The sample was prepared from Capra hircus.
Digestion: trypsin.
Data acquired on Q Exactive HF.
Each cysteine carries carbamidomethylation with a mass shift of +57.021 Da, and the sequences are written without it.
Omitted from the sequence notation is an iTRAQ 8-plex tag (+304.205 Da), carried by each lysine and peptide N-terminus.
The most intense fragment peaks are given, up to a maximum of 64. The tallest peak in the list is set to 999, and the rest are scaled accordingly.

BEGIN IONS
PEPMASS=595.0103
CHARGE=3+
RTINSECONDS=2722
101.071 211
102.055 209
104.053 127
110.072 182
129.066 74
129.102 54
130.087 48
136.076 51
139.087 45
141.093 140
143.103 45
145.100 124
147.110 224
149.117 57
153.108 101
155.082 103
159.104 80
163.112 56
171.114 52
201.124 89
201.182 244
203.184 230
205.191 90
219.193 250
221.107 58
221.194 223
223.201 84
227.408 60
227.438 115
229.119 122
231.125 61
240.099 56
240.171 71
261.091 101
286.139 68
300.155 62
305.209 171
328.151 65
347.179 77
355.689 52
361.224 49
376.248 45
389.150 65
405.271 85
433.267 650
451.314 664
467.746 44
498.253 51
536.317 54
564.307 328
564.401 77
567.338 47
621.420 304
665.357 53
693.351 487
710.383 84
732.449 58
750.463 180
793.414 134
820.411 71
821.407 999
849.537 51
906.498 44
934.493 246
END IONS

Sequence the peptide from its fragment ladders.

Taking the precursor at m/z 595.0103 with its charge of 3+, we get a neutral mass of 1782.009 Da.

y series (read from the C-terminus; start 19.018, water plus a proton):
y1 451.314: +432.296 = K(+304.21)
y2 564.401: +113.087 = L/I
y3 621.420: +57.019 = G
y4 750.463: +129.043 = E
y5 849.537: +99.074 = V
Gap from the last y ion to MH+: 933.48 = a stretch that the mass alone does not identify

Reading from the N-terminal end, the b series starts at a proton (1.007):
b1 433.267: +432.260 = Q with the terminal +304.21
b2 564.307: +131.040 = M
b3 693.351: +129.044 = E
b4 821.407: +128.056 = Q
b5 934.493: +113.086 = L/I

Spectrum assigned to QMEQIVEGIK (calc. 1782.017 Da). The mass differences alone cannot distinguish L from I.

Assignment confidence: 99%
Peak annotations: y1 at 451.314 | y2 at 564.401 | y3 at 621.420 | y4 at 750.463 | y5 at 849.537 | b1 at 433.267 | b2 at 564.307 | b3 at 693.351 | b4 at 821.407 | b5 at 934.493 | y4-H2O at 732.449 | a1 at 405.271 | a2 at 536.317 | a3 at 665.357 | a4 at 793.414 | a5 at 906.498 | int VE-CO at 201.124 | int VE at 229.119 | int ME at 261.091 | int VEG at 286.139 | int EGI at 300.155 | int MEQ at 389.150 | Imm-Q at 101.071 | Imm-E at 102.055 | Imm-M at 104.053 | intact tag at 305.209